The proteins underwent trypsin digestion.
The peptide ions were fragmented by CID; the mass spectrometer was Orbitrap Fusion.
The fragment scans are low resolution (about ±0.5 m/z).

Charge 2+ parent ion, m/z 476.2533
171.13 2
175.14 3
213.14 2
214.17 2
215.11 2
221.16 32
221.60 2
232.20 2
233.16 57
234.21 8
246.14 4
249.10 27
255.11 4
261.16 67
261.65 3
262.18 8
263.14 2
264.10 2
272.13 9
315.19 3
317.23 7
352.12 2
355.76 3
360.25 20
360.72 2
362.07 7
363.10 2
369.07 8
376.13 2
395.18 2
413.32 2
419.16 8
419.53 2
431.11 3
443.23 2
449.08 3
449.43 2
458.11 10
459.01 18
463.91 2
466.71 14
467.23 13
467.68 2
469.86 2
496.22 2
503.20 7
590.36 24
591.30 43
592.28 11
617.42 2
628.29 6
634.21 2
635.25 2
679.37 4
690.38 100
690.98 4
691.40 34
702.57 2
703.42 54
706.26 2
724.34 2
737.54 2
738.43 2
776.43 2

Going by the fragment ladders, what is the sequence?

The 2+ precursor at m/z 476.2533 corresponds to a neutral mass of 950.492 Da.

y ladder as read from the C-terminus, with water plus a proton (19.018) as the base:
y1 175.14: +156.12 = R
y2 246.14: +71.00 = A
y3 317.23: +71.09 = A
y4 503.20: +185.97 = W
y5 590.36: +87.16 = S
y6 703.42: +113.06 = L/I
Interval from the last y ion to the full peptide (MH+): 248.08 = a gap, perhaps F + T, or M(+15.99) + T

b fragments, read from the N-terminus, starting with one proton (1.007):
b2 249.10: +248.09 = a gap, perhaps F + T, or M(+15.99) + T
b3 362.07: +112.97 = L/I

That gives [248.09]LSWAAR; these steps do not settle the rest. Mass does not tell L from I, so L stands for either.

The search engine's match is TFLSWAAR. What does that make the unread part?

248.09 = TF (calculated 248.116)
Its calculated mass is 950.497 Da, and the precursor gives 950.492.

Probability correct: 0.99
Labelled peaks: 703.42: y6; 221.16: a2; 249.10: b2; 590.36: y5; 467.23: parent-H2O++; 503.20: y4; 362.07: b3; 317.23: y3; 246.14: y2; 175.14: y1